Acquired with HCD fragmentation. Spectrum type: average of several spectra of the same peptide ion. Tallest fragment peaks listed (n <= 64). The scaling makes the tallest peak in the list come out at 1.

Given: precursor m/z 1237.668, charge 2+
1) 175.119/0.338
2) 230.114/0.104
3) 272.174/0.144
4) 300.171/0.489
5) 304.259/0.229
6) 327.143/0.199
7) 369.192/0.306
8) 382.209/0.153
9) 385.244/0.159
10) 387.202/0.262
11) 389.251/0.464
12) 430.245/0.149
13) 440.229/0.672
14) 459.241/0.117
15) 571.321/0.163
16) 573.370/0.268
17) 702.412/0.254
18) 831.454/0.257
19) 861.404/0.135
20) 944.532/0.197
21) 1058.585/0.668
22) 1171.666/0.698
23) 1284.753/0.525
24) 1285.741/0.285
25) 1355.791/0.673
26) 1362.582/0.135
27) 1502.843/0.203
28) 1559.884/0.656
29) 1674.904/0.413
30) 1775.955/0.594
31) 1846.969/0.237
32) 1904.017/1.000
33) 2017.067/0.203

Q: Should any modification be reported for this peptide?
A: Nope.

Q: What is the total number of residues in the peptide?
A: It has 23 residues.

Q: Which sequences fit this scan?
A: IWSAIGATDGFALLNLEEAITLR (99%)

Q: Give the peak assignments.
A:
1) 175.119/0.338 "y1"
2) 230.114/0.104 "internal-GAT"
3) 272.174/0.144 "a2"
4) 300.171/0.489 "b2"
5) 304.259/0.229 "?"
6) 327.143/0.199 "?"
7) 369.192/0.306 "b3-18"
8) 382.209/0.153 "?"
9) 385.244/0.159 "?"
10) 387.202/0.262 "b3"
11) 389.251/0.464 "y3"
12) 430.245/0.149 "?"
13) 440.229/0.672 "b4-18"
14) 459.241/0.117 "?"
15) 571.321/0.163 "b5"
16) 573.370/0.268 "y5"
17) 702.412/0.254 "y6"
18) 831.454/0.257 "y7"
19) 861.404/0.135 "?"
20) 944.532/0.197 "y8"
21) 1058.585/0.668 "y9"
22) 1171.666/0.698 "y10"
23) 1284.753/0.525 "y11"
24) 1285.741/0.285 "y11 iso1"
25) 1355.791/0.673 "y12"
26) 1362.582/0.135 "?"
27) 1502.843/0.203 "y13"
28) 1559.884/0.656 "y14"
29) 1674.904/0.413 "y15"
30) 1775.955/0.594 "y16"
31) 1846.969/0.237 "y17"
32) 1904.017/1.000 "y18"
33) 2017.067/0.203 "y19"

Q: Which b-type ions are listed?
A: b2, b3 and b5.

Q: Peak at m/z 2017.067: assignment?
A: The ion y19 accounts for m/z 2017.067: the last 19 residues (IGATDGFALLNLEEAITLR), charge 1+.

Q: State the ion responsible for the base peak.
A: m/z 1904.017 is y18: the last 18 residues (GATDGFALLNLEEAITLR), charge 1+.